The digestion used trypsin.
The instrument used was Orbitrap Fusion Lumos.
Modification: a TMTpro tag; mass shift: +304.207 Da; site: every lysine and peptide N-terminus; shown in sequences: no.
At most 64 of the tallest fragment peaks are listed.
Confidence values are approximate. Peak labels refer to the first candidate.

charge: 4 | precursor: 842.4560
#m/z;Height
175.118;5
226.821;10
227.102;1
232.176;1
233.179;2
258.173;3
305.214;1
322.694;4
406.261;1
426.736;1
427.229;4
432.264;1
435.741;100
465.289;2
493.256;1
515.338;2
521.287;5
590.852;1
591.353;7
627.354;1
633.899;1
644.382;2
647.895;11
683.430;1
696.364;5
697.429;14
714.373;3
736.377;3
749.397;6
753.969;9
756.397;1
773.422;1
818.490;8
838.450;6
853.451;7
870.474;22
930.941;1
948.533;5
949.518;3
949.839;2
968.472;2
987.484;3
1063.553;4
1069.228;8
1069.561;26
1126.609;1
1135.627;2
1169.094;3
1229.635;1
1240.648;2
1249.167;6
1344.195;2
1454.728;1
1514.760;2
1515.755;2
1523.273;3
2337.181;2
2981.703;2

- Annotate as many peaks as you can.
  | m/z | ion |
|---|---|
| 175.118 | y1 +R |
| 515.338 | y4 +AIR |
| 258.173 | y4 2+ |
| 644.382 | y5 +E |
| 322.694 | y5 2+ |
| 773.422 | y6 +E |
| 870.474 | y7 +P |
| 435.741 | y7 2+ |
| 493.256 | y8 2+ +D |
| 736.377 | y13 2+ |
| 930.941 | y16 2+ +EME |
| 987.484 | y17 2+ +I |
| 949.518 | y22 3+ |
| 406.261 | b1 +T |
| 521.287 | b2 +D |
| 749.397 | b4 +LD |
| 591.353 | b5 2+ +K |
| 647.895 | b6 2+ +L |
| 697.429 | b7 2+ +V |
| 753.969 | b8 2+ +I |
| 818.490 | b9 2+ +E |
| 948.533 | b11 2+ +ME |
| 1249.167 | b17 2+ |
| 627.354 | y5-NH3 |
| 756.397 | y6-NH3 |
| 853.451 | y7-NH3 |
| 426.736 | y7-H2O 2+ |
| 427.229 | y7-NH3 2+ |
| 968.472 | y8-NH3 |
| 1454.728 | y13-NH3 |
| 1240.648 | b17-NH3 2+ |
| 227.102 | PE internal |
| 696.364 | PEEAIR internal |
| 305.214 | intact tag |

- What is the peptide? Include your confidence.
  1. TDLDKLVIEMETNGTIDPEEAIRR	near certain, 99%

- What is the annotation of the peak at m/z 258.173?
  It is y4 2+ at m/z 258.173: the last 4 residues (AIRR), charge 2+.

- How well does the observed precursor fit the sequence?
  Calculation gives m/z 842.4572, hence an error of -1.4 ppm.

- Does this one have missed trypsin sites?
  The number of missed sites is 2: after K5 and R23.